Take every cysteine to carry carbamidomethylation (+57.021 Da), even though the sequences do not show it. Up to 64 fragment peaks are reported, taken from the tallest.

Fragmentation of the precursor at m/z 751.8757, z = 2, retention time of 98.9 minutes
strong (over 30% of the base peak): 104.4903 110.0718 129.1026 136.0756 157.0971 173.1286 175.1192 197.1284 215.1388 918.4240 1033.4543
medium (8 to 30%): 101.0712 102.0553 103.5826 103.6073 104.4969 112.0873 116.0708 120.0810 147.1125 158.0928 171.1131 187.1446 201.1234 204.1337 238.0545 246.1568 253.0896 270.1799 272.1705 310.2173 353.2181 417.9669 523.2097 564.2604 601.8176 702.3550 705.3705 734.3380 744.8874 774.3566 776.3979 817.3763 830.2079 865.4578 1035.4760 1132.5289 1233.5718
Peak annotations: 129.10 = a(2); 1033.45 = y(9); 175.12 = y(1); 215.14 = internal LT; 157.10 = b(2); 918.42 = y(8); 197.13 = internal LT-H2O; 173.13 = internal TV-CO; 101.07 = immonium Q; 1132.53 = y(10); 353.22 = b(4)-H2O; 187.14 = internal LT-CO; 112.09 = immonium R-NH3; 246.16 = y(2); 702.36 = y(6); 1233.57 = y(11); 270.18 = b(3); 158.09 = y(1)-NH3; 102.06 = immonium E; 201.12 = internal TV; 817.38 = y(7)
Ranking:
  GVLTVDTDEQAQAR (confident)
Chemical formula: C61H103N19O25 | Precursor mass error: -0.3 ppm | Matched intensity: 62% | From protein: 6,7-dimethyl-8-ribityllumazine synthase (ribH, Q7WNT3) | Position in protein: 116-129 | Order not fixed by the main ion series: G1-V2, E9-Q12

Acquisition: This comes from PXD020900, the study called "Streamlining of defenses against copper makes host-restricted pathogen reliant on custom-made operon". The analysed material came from Bordetella bronchiseptica. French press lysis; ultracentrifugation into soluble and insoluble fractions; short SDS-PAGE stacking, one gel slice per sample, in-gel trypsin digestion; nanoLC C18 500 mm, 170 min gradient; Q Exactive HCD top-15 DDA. Conditions of this sample: material: cells; medium: Stainer-Scholte medium. Protein cleavage by trypsin. Data acquired on Q Exactive.